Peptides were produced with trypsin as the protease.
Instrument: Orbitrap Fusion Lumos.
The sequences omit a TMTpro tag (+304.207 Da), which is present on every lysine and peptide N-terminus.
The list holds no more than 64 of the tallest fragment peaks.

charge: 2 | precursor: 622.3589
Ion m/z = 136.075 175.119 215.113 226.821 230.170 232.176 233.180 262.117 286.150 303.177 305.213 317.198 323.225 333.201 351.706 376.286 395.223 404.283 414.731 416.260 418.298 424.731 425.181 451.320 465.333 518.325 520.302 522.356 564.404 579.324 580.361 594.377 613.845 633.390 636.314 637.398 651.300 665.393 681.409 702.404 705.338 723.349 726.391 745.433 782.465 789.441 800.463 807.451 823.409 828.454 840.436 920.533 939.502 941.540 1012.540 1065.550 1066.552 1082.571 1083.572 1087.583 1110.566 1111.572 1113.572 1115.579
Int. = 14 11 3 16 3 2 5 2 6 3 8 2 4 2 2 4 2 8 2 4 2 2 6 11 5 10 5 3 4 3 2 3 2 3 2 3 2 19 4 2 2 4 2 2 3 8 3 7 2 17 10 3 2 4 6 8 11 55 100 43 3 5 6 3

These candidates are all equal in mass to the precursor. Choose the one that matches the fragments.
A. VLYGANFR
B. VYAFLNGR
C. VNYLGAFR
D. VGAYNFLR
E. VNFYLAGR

VNFYLAGR, choice E. Matched b and y ions stand at 3 for A, 3 for B, 5 for C, 3 for D and 11 for E.

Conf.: 99%
Assignments: b3+ (665.393); b4+ (828.454); imm. Y (136.075); y1+ (175.119); y7+ (840.436); b2+ (518.325); b1+ (404.283); intact tag (305.213); NFY internal (425.181); y3-NH3+ (286.150); a1+ (376.286); b5+ (941.540); y4+ (416.260); y2-NH3+ (215.113); y5+ (579.324); a4+ (800.463); y3+ (303.177); a3+ (637.398); y6+ (726.391); y7-NH3+ (823.409); prec-NH3++ (613.845)